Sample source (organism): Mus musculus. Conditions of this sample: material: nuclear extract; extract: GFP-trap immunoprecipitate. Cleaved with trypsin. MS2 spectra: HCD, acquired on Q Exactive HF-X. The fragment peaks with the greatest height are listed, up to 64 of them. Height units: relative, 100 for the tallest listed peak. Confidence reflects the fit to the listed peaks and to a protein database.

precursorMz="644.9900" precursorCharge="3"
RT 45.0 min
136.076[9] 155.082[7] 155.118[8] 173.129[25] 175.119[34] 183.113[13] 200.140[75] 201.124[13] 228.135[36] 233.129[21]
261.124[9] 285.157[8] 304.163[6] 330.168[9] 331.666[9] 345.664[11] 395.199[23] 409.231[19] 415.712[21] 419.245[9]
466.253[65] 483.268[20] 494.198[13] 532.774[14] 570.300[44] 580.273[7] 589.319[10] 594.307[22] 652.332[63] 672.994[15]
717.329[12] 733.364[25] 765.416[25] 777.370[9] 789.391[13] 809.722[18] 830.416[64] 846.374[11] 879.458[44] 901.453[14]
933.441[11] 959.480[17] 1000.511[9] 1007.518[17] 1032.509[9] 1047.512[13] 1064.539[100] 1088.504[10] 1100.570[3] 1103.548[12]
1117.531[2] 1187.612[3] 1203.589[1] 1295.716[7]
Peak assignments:
175.12,y1 +R
483.27,y5
570.30,y6 +S
733.36,y7 +Y
830.42,y8 +P
415.71,y8(2+)
901.45,y9 +A
1295.72,y13
933.44,b10
1032.51,b11 +V
1103.55,b12 +A
494.20,int(PDGSH)
136.08,immonium Y
Potential peptides:
1) GSPDGSHPVVVAPYSGGPPR | 90%
Formula: C85H129N25O27 | Monoisotopic mass: 1931.9490 Da | Error: -0.4 ppm | Bond coverage: 8 of 19 | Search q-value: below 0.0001 | Observed mass: 1931.948 Da | Order not shown by the fragments: G1-H7, P8-V10, G16-P19
Apparently also in the isolation window: SIELEHFEER (2+), giving b2 201.12, y2 304.16, b3 330.17, y4 580.27, y5 717.33, y6 846.37, y8 1088.50